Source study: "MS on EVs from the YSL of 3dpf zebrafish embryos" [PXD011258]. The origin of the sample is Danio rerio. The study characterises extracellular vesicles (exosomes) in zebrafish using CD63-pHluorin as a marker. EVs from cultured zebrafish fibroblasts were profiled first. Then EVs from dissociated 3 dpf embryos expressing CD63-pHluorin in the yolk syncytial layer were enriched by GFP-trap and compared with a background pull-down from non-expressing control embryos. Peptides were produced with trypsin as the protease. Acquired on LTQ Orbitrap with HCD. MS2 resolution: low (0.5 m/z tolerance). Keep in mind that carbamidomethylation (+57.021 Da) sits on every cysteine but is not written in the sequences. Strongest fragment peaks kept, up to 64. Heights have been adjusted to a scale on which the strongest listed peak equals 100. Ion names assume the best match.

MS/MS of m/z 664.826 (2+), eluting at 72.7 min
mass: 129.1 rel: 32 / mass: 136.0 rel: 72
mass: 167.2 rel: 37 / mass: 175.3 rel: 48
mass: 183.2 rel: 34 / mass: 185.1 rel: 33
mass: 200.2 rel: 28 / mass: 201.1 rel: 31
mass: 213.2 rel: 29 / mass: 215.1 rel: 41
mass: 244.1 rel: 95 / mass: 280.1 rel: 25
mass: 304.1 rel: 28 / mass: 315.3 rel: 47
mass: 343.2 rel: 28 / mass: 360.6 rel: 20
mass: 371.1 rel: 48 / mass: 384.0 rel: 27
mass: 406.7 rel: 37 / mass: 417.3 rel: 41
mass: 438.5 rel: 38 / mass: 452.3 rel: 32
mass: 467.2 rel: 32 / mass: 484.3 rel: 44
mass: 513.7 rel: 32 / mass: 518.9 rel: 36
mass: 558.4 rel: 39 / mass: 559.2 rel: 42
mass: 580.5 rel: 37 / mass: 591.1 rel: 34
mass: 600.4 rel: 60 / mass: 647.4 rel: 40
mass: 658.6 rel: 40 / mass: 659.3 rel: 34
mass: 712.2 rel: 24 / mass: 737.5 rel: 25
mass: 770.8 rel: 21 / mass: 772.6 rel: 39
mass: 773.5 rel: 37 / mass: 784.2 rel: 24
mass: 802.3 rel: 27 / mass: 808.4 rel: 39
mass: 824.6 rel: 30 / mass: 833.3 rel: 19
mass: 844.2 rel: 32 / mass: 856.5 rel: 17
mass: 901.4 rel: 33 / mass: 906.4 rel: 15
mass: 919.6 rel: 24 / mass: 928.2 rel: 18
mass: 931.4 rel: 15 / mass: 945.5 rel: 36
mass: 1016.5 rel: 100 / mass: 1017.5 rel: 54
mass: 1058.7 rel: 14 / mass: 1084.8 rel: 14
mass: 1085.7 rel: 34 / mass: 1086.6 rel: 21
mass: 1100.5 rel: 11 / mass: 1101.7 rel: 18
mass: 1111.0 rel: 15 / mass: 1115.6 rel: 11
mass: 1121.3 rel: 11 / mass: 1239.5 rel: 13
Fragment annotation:
175.3	y(1) +R
304.1	y(2) +E
417.3	y(3) +L
659.3	y(5) +NQ
772.6	y(6) +L
901.4	y(7) +E
1016.5	y(8) +D
185.1	b(2) +[Acetyl]-AA
784.2	b(7)
167.2	b(2)-H2O
1017.5	y(8) iso1
Leading candidate: [Acetyl]-AAQDELNQLER (prob. 90%)
Calculated mass: 1327.6368 Da
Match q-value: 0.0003
Measured neutral mass: 1327.637 Da
Residues whose order the peaks leave open: A1-A2